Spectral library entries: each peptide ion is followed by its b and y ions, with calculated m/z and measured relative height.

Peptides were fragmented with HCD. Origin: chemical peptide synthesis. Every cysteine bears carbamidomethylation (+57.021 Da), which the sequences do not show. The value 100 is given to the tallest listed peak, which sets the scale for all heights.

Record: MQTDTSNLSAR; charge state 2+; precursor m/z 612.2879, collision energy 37
175.119 17 y1
246.156 6 y2
260.106 32 b2
333.188 17 y3
361.154 4 b3
446.272 10 y4
560.315 14 y5
647.347 28 y6
748.395 59 y7
863.422 37 y8
964.469 100 y9
1092.528 7 y10

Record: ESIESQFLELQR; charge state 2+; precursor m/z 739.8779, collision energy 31
175.119 18 y1
217.082 21 b2
303.178 17 y2
330.166 10 b3
416.262 31 y3
459.209 6 b4
545.304 36 y4
658.388 47 y5
674.299 1 b6
805.457 74 y6
821.368 1 b7
933.515 38 y7
1020.547 100 y8
1149.590 60 y9
1262.674 7 y10

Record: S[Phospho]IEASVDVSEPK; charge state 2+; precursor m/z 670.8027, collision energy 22
147.113 3 y1
244.166 43 y2
281.090 23 b2
373.208 19 y3
387.206 18 y7^2
410.132 35 b3
460.240 26 y4
481.169 14 b4
530.761 23 y10^2
559.309 14 y5
568.201 4 b5
674.336 50 y6
773.404 45 y7
782.297 2 b7
860.436 100 y8
881.365 3 b8
931.473 98 y9
1060.516 67 y10

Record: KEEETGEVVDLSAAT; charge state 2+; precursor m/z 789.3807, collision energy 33
120.066 28 y1
191.103 39 y2
258.145 7 b2
262.140 3 y3
349.172 4 y4
387.187 22 b3
402.175 12 b7^2
451.709 23 b8^2
462.256 2 y5
501.243 20 b9^2
516.230 19 b4
558.756 35 b10^2
577.283 2 y6
615.298 12 b11^2
617.278 17 b5
658.814 14 b12^2
674.299 8 b6
694.333 2 b13^2
803.342 72 b7
902.410 100 b8
1001.479 56 b9
1116.505 82 b10
1229.590 10 b11
1316.622 5 b12
1387.659 3 b13